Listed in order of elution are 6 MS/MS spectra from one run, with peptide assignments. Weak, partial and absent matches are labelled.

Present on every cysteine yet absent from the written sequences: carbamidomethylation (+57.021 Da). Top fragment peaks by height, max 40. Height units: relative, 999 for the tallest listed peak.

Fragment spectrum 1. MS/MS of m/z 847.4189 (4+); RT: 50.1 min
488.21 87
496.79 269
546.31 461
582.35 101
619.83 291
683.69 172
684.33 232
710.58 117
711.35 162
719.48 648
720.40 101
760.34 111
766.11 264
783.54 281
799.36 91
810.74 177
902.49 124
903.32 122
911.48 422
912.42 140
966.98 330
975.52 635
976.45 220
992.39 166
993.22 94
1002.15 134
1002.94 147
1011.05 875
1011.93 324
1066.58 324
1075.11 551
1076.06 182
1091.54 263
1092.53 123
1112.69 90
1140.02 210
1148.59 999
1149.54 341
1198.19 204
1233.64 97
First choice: RLLGPQNAAAVFQAQNSDVQDSPQHNPEQAR [high, 90%]
Theoretical neutral mass: 3385.6512 Da
Marked peaks:
488.21 87 ?
496.79 269 b10^2
546.31 461 b11^2
582.35 101 ?
619.83 291 b12^2
683.69 172 b13^2
684.33 232 ?
710.58 117 ?
711.35 162 ?
719.48 648 b14^2
720.40 101 ?
760.34 111 ?
766.11 264 y20^3
783.54 281 b15^2
799.36 91 ?
810.74 177 y14^2
902.49 124 ?
903.32 122 ?
911.48 422 y16^2
912.42 140 ?
966.98 330 ?
975.52 635 y17^2
976.45 220 ?
992.39 166 b10
993.22 94 b10 13C
1002.15 134 ?
1002.94 147 ?
1011.05 875 y18^2
1011.93 324 ?
1066.58 324 ?
1075.11 551 y19^2
1076.06 182 ?
1091.54 263 b11
1092.53 123 b11 13C
1112.69 90 b21^2
1140.02 210 ?
1148.59 999 y20^2
1149.54 341 ?
1198.19 204 y21^2
1233.64 97 y22^2

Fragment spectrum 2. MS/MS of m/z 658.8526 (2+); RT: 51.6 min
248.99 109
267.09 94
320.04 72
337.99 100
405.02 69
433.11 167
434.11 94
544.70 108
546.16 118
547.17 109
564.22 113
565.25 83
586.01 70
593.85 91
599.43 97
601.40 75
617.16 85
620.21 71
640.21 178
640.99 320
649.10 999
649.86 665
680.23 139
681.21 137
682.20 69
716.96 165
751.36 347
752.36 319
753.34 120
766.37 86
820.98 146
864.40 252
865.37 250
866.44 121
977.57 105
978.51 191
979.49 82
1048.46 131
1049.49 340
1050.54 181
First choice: VEVGQALCLTAR [low, 60%]; alternatively something else [low, 40%]
Marked peaks:
248.99 109 ?
267.09 94 ?
320.04 72 ?
337.99 100 ?
405.02 69 ?
433.11 167 ?
434.11 94 ?
544.70 108 y10^2
546.16 118 ?
547.17 109 ?
564.22 113 ?
565.25 83 ?
586.01 70 ?
593.85 91 ?
599.43 97 ?
601.40 75 ?
617.16 85 ?
620.21 71 y5
640.21 178 ?
640.99 320 ?
649.10 999 ?
649.86 665 ?
680.23 139 b7-17
681.21 137 ?
682.20 69 ?
716.96 165 ?
751.36 347 ?
752.36 319 ?
753.34 120 ?
766.37 86 ?
820.98 146 ?
864.40 252 ?
865.37 250 ?
866.44 121 ?
977.57 105 ?
978.51 191 ?
979.49 82 ?
1048.46 131 ?
1049.49 340 ?
1050.54 181 ?

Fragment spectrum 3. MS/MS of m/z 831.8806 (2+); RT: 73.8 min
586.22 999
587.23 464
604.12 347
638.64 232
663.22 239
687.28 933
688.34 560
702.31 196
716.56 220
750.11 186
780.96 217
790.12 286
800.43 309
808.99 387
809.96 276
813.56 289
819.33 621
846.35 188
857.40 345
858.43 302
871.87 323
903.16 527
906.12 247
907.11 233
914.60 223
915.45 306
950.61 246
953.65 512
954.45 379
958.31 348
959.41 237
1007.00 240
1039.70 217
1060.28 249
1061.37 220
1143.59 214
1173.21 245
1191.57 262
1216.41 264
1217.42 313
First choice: (pyro)-QSCITEQTQYFFK [high, 90%]
Theoretical neutral mass: 1661.7396 Da
Marked peaks:
586.22 999 y4-18
587.23 464 y4-18 13C
604.12 347 y4
638.64 232 ?
663.22 239 ?
687.28 933 ?
688.34 560 ?
702.31 196 b6
716.56 220 ?
750.11 186 ?
780.96 217 ?
790.12 286 ?
800.43 309 ?
808.99 387 ?
809.96 276 ?
813.56 289 ?
819.33 621 ?
846.35 188 ?
857.40 345 ?
858.43 302 ?
871.87 323 ?
903.16 527 ?
906.12 247 ?
907.11 233 ?
914.60 223 ?
915.45 306 ?
950.61 246 ?
953.65 512 ?
954.45 379 ?
958.31 348 ?
959.41 237 ?
1007.00 240 ?
1039.70 217 ?
1060.28 249 ?
1061.37 220 ?
1143.59 214 ?
1173.21 245 ?
1191.57 262 y9
1216.41 264 ?
1217.42 313 ?

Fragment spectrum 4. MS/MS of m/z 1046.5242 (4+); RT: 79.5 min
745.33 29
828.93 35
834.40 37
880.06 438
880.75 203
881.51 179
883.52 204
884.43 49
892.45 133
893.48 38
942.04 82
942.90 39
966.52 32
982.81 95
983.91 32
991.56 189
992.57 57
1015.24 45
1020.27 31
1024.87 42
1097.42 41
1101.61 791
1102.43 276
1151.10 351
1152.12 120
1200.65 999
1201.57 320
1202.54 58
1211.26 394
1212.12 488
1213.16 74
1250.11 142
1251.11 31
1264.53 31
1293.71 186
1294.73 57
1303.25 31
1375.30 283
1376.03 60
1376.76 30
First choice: VILKEPDLQDLGIYSVVVPDADEDTSASHTLTEEELNK [high, 90%]
Theoretical neutral mass: 4182.0744 Da
Marked peaks:
745.33 29 ?
828.93 35 ?
834.40 37 ?
880.06 438 ?
880.75 203 ?
881.51 179 ?
883.52 204 ?
884.43 49 ?
892.45 133 b16^2
893.48 38 ?
942.04 82 b17^2
942.90 39 ?
966.52 32 ?
982.81 95 ?
983.91 32 ?
991.56 189 b18^2
992.57 57 ?
1015.24 45 ?
1020.27 31 ?
1024.87 42 ?
1097.42 41 ?
1101.61 791 y20^2
1102.43 276 ?
1151.10 351 y21^2
1152.12 120 ?
1200.65 999 y22^2
1201.57 320 ?
1202.54 58 ?
1211.26 394 ?
1212.12 488 ?
1213.16 74 ?
1250.11 142 y23^2
1251.11 31 ?
1264.53 31 ?
1293.71 186 y24^2 or a12
1294.73 57 ?
1303.25 31 ?
1375.30 283 y25^2
1376.03 60 ?
1376.76 30 ?

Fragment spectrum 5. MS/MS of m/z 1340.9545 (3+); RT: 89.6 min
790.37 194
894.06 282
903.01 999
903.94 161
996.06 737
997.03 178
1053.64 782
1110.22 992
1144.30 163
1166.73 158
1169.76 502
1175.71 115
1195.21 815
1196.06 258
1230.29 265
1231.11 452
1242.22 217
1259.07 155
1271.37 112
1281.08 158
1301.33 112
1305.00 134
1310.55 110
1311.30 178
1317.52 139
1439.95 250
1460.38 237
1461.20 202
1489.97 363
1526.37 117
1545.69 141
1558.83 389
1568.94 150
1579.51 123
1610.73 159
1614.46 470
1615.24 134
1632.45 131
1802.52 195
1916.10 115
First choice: (pyro)-QAIDDDCNQTGQMTAGLLDWPQGTFASQVTLEGDKVK [high, 90%]
Theoretical neutral mass: 4019.8517 Da
Marked peaks:
790.37 194 y15^2
894.06 282 ?
903.01 999 y17^2
903.94 161 ?
996.06 737 y18^2
997.03 178 ?
1053.64 782 y19^2
1110.22 992 y20^2
1144.30 163 b10
1166.73 158 y21^2
1169.76 502 ?
1175.71 115 ?
1195.21 815 y22^2
1196.06 258 ?
1230.29 265 ?
1231.11 452 y23^2
1242.22 217 ?
1259.07 155 ?
1271.37 112 ?
1281.08 158 y24^2
1301.33 112 a12
1305.00 134 ?
1310.55 110 ?
1311.30 178 b12-18
1317.52 139 ?
1439.95 250 ?
1460.38 237 b13
1461.20 202 b13 13C
1489.97 363 y28^2
1526.37 117 ?
1545.69 141 ?
1558.83 389 ?
1568.94 150 ?
1579.51 123 y15
1610.73 159 y30^2
1614.46 470 b15-18
1615.24 134 ?
1632.45 131 b15
1802.52 195 b17
1916.10 115 ?

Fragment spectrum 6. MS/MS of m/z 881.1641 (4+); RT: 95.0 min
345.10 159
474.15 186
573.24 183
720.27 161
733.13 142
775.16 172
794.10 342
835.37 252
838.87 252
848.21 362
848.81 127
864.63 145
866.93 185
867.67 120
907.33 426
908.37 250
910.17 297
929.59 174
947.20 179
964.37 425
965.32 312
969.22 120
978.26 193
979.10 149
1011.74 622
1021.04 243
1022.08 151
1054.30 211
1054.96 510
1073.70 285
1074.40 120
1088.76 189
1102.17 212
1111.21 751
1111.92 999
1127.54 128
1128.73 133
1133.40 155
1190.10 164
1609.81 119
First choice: IEFEQFLPMM(ox)QAISNNKDQGGYEDFVEGLR [low, 55%]; alternatively IEFEQFLPM(ox)MQAISNNKDQGGYEDFVEGLR [very low, 35%]
Marked peaks (first sequence):
345.10 159 y3
474.15 186 y4
573.24 183 y5
720.27 161 y6
733.13 142 ?
775.16 172 ?
794.10 342 b6
835.37 252 y7
838.87 252 ?
848.21 362 ?
848.81 127 ?
864.63 145 ?
866.93 185 ?
867.67 120 ?
907.33 426 b7
908.37 250 b7 13C
910.17 297 y24^3
929.59 174 ?
947.20 179 ?
964.37 425 y8
965.32 312 y8 13C
969.22 120 ?
978.26 193 ?
979.10 149 ?
1011.74 622 ?
1021.04 243 y18^2
1022.08 151 ?
1054.30 211 ?
1054.96 510 ?
1073.70 285 ?
1074.40 120 ?
1088.76 189 ?
1102.17 212 ?
1111.21 751 ?
1111.92 999 y20-18^2 or y20-17^2
1127.54 128 y9
1128.73 133 ?
1133.40 155 ?
1190.10 164 ?
1609.81 119 ?

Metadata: The protease used was trypsin. Fragment ions were generated by CID. Expect fragment mass errors of up to 0.5 m/z.